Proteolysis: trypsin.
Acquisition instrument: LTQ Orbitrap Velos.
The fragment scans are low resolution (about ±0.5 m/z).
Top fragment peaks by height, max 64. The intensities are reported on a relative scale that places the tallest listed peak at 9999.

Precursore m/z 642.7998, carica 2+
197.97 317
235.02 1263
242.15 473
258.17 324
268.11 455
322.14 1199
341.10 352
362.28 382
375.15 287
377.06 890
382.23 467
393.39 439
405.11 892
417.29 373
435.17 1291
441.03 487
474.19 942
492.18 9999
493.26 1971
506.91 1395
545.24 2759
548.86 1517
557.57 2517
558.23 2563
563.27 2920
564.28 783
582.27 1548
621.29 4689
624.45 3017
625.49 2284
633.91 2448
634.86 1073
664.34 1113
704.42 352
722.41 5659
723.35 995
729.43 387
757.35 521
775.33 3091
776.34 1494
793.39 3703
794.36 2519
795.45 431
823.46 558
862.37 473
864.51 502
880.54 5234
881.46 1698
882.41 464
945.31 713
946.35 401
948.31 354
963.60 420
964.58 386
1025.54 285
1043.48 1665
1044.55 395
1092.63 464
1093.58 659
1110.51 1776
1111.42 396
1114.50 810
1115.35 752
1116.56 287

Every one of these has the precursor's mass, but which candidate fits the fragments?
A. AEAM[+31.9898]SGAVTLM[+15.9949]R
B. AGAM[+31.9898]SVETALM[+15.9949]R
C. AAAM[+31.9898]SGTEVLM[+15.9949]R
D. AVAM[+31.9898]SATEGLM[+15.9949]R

Candidate D.

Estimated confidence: high
Interpreted peaks:
* 242.15 = b3
* 322.14 = y2
* 405.11 = b4
* 417.29 = y3-H2O
* 435.17 = y3
* 474.19 = b5-H2O
* 492.18 = b5 or y4
* 545.24 = b6-H2O
* 548.86 = y10-H2O(2+)
* 558.23 = y10(2+)
* 563.27 = b6
* 564.28 = b6 M+1
* 621.29 = y5
* 633.91 = parent-H2O(2+)
* 664.34 = b7
* 704.42 = y6-H2O
* 722.41 = y6
* 723.35 = y6 M+1
* 775.33 = b8-H2O
* 793.39 = y7
* 862.37 = y8-H2O
* 880.54 = y8
* 881.46 = y8 M+1
* 963.60 = b10
* 1025.54 = y9-H2O
* 1043.48 = y9
* 1044.55 = y9 M+1
* 1092.63 = b11-H2O
* 1110.51 = b11
* 1111.42 = b11 M+1
* 1114.50 = y10